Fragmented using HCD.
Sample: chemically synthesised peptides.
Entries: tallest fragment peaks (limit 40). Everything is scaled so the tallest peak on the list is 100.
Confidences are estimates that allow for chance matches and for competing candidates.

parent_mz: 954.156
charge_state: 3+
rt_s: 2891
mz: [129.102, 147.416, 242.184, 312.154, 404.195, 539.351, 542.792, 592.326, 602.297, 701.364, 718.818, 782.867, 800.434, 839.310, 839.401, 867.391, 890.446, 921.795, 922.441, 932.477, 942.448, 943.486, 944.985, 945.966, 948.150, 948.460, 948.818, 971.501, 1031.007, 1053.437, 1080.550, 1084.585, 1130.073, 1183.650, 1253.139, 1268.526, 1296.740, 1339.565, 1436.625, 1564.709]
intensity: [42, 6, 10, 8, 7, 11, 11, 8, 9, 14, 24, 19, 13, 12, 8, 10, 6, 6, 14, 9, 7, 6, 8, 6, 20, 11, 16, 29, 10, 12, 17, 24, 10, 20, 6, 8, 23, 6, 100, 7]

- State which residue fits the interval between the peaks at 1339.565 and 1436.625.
  The spacing comes out at 97.060. That corresponds to proline (P), residue mass 97.053.

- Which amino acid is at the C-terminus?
  Arginine, R.

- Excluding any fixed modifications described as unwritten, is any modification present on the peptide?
  Yes. Modification entry: carbamidomethylation on C21 and carbamidomethylation on C24.

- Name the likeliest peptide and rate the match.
  PPYMLVVGNIVIKPASQTITC(+57.02)ENC(+57.02)R - 99%

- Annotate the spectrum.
  - IK internal, 242.184
- b5, 602.297
- b6, 701.364
- y12++, 718.818
- y13++, 782.867
- b7, 800.434
- y6, 839.310
- y14++, 839.401
- y24+++, 921.795
- prec-H2O+++, 948.150
- b9, 971.501
- y18++, 1031.007
- y8, 1053.437
- y19++, 1080.550
- b10, 1084.585
- y20++, 1130.073
- b11, 1183.650
- y10, 1268.526
- b12, 1296.740
- y11, 1339.565
- y12, 1436.625
- y13, 1564.709